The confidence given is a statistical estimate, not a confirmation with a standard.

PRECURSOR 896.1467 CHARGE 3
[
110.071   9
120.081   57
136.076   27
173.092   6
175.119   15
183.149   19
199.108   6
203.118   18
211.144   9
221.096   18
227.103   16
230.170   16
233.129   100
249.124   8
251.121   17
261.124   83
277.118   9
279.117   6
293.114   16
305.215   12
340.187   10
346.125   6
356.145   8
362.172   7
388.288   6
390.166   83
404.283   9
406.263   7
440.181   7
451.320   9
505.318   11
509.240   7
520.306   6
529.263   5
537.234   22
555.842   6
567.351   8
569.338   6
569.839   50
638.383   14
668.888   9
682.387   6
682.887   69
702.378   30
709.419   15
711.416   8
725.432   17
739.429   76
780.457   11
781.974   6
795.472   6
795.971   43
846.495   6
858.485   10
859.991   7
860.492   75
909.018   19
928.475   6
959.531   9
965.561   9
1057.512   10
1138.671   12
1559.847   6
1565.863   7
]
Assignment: (+304.21)-TNGK(+304.21)EPELLEPIPYEFMA (prob. 99%)
Elemental formula: C111[13C]14H194N22[15N]4O36S | Calculated monoisotopic mass: 2685.4221 Da | Protein: Large ribosomal subunit protein eL21 (RPL21, P46778) | Residues: 143-160 | Species: Homo sapiens | Observed mass: 2685.418 Da
Assigned peaks: 120.081 (imm(F)), 136.076 (imm(Y)), 221.096 (y2), 305.215 (tag ion), 340.187 (int PEL), 356.145 (int EPE), 390.166 (int PYE), 406.263 (b1), 440.181 (int YEF), 505.318 (b4^2), 520.306 (b2), 537.234 (int PYEF), 569.839 (b5^2), 682.887 (b7^2), 739.429 (b8^2), 795.971 (b9^2), 860.492 (b10^2), 909.018 (b11^2), 965.561 (b12^2), 1138.671 (b5)

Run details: In terms of species, the sample is from Homo sapiens. The sample: strain: LNCaP; material: nuclear lysate. Proteolysis was carried out with trypsin. Tandem mass spectra were obtained on Orbitrap Exploris 480 by means of HCD fragmentation.